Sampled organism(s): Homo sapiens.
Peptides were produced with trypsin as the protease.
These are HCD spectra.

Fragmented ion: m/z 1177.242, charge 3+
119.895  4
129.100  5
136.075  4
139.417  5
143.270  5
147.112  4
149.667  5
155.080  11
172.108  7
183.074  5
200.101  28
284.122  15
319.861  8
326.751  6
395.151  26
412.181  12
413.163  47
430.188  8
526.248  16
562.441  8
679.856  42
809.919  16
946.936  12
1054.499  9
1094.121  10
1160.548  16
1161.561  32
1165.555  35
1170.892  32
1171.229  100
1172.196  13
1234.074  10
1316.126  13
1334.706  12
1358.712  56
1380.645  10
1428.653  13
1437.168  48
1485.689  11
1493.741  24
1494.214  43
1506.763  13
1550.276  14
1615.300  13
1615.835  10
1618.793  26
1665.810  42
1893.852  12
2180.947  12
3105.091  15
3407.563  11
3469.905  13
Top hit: QATEILNEYFYSHLSNPYPSEEAKEELAKK picked at isotope +1, 40%; QATEILNEYFYSHLSN(deam)PYPSEEAKEELAKK, 20%
Either deamidation, or the instrument picked a heavier isotope.
Neutral mass: 3528.704 Da (M+1 peak)
Identified fragments (first sequence):
119.895  4 [?]
129.100  5 [y1-H2O]
136.075  4 [imm Y]
139.417  5 [?]
143.270  5 [?]
147.112  4 [y1]
149.667  5 [?]
155.080  11 [?]
172.108  7 [a2]
183.074  5 [b2-NH3]
200.101  28 [b2]
284.122  15 [b3-NH3]
319.861  8 [?]
326.751  6 [?]
395.151  26 [?]
412.181  12 [b4-H2O]
413.163  47 [b4-NH3]
430.188  8 [b4]
526.248  16 [b5-NH3]
562.441  8 [?]
679.856  42 [y12(2+)]
809.919  16 [y14(2+)]
946.936  12 [b16-H2O(2+)]
1054.499  9 [?]
1094.121  10 [?]
1160.548  16 [y20(2+)]
1161.561  32 [?]
1165.555  35 [?]
1170.892  32 [parent-H2O(3+)]
1171.229  100 [parent-NH3(3+)]
1172.196  13 [?]
1234.074  10 [b21-NH3(2+)]
1316.126  13 [?]
1334.706  12 [?]
1358.712  56 [y12]
1380.645  10 [?]
1428.653  13 [y24-NH3(2+)]
1437.168  48 [y24(2+)]
1485.689  11 [?]
1493.741  24 [y25(2+)]
1494.214  43 [?]
1506.763  13 [?]
1550.276  14 [y26(2+)]
1615.300  13 [?]
1615.835  10 [?]
1618.793  26 [y14]
1665.810  42 [?]
1893.852  12 [b16-NH3]
2180.947  12 [?]
3105.091  15 [?]
3407.563  11 [?]
3469.905  13 [?]